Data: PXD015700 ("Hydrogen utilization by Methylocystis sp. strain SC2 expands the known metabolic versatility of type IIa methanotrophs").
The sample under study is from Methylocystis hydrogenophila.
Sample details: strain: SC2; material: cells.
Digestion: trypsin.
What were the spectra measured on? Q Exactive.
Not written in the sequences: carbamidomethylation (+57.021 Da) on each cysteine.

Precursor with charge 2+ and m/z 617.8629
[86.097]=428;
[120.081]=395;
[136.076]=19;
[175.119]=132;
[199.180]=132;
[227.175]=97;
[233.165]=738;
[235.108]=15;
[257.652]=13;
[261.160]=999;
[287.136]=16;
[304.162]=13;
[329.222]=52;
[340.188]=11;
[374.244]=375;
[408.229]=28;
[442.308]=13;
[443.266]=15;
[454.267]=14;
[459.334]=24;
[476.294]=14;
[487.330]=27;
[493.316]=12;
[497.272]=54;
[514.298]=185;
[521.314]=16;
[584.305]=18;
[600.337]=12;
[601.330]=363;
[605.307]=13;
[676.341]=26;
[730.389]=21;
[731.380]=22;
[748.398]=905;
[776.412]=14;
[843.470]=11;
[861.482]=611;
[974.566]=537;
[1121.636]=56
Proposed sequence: LFLLFSPIER
Conf.: 75%
Other candidates: LFLLFSPLER (20%)
Labelled peaks under the best match:
[86.097]=428 imm(L/I);
[120.081]=395 imm(F);
[136.076]=19 ?;
[175.119]=132 y1;
[199.180]=132 int LL-CO;
[227.175]=97 int LL;
[233.165]=738 a2;
[235.108]=15 int FS;
[257.652]=13 ?;
[261.160]=999 b2;
[287.136]=16 y2-NH3;
[304.162]=13 y2;
[329.222]=52 ?;
[340.188]=11 int PIE;
[374.244]=375 b3;
[408.229]=28 ?;
[442.308]=13 ?;
[443.266]=15 ?;
[454.267]=14 ?;
[459.334]=24 a4;
[476.294]=14 ?;
[487.330]=27 b4;
[493.316]=12 ?;
[497.272]=54 y4-NH3;
[514.298]=185 y4;
[521.314]=16 int FLLF;
[584.305]=18 y5-NH3;
[600.337]=12 ?;
[601.330]=363 y5;
[605.307]=13 ?;
[676.341]=26 ?;
[730.389]=21 y6-H2O;
[731.380]=22 ?;
[748.398]=905 y6;
[776.412]=14 ?;
[843.470]=11 y7-H2O;
[861.482]=611 y7;
[974.566]=537 y8;
[1121.636]=56 y9